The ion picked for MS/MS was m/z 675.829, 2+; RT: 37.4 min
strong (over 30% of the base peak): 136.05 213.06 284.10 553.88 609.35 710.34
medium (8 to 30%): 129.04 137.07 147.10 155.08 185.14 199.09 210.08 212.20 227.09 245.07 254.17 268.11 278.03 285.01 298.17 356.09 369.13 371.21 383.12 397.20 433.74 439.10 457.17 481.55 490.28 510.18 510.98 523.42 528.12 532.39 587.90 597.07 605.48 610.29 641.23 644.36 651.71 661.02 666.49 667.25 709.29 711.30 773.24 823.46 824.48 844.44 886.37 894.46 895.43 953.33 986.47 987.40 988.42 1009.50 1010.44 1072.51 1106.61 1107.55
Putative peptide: EDPDALTPEEVK[Label:13C(6)15N(2)]
Confidence: very strong
Close rivals: -
Chemical formula: C51[13C]6H91N11[15N]2O24
Calculated mass: 1349.6442 Da
Matched intensity: 47%
Cleavages seen: 9 of 11
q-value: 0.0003
From protein: C-1-tetrahydrofolate synthase, mitochondrial (MIS1, P09440)
Neutral mass: 1349.643 Da
Ions assigned:
y10(2+) 553.88
y5 609.35
y6 710.34
y7 823.46
y8 894.46
b4-H2O 439.10
y9 1009.50
b5-H2O 510.18
y6+i 711.30
y1 155.08
y5+i 610.29
y10 1106.61
y7+i 824.48
y9+i 1010.44
b2-H2O 227.09
b4 457.17
y3 383.12
y10+i 1107.55
b6 641.23
y2 254.17
b2 245.07
b5 528.12

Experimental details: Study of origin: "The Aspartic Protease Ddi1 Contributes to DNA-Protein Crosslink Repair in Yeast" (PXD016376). Source organism: Saccharomyces cerevisiae. Experimental condition: material: chromatin fraction. The peptides come from proteins digested with trypsin. MS instrument: Orbitrap Fusion | fragmentation: HCD. Fragment tolerance: 0.5 m/z.